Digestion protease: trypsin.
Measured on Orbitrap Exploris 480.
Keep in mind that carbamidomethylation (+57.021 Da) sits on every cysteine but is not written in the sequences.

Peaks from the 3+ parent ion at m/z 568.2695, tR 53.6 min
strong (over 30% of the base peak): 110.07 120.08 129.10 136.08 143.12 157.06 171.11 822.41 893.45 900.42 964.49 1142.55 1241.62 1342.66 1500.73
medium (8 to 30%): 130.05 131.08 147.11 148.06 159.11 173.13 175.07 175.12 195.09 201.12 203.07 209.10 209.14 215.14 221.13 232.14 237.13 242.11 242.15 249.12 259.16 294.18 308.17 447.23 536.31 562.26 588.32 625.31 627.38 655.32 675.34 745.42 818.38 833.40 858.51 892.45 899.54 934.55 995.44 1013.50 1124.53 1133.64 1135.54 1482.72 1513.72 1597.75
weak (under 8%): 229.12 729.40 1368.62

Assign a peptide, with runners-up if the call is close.
SDGTTVELGDRDYFK [0.99]

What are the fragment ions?
120.08  imm F
129.10  y1-18
136.08  imm Y
147.11  y1
175.07  a2
203.07  b2
294.18  y2
900.42  y7
1013.50  y8
1124.53  y9-18
1142.55  y9
1241.62  y10
1342.66  y11
1482.72  y13-18
1500.73  y13
1597.75  y14-18

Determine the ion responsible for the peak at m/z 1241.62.
mz=1241.62; ion=y10; description=the last 10 residues (VELGDRDYFK), charge 1+

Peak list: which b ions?
b2.

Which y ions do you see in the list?
y1, y2, y7, y8, y9, y10, y11 and y13.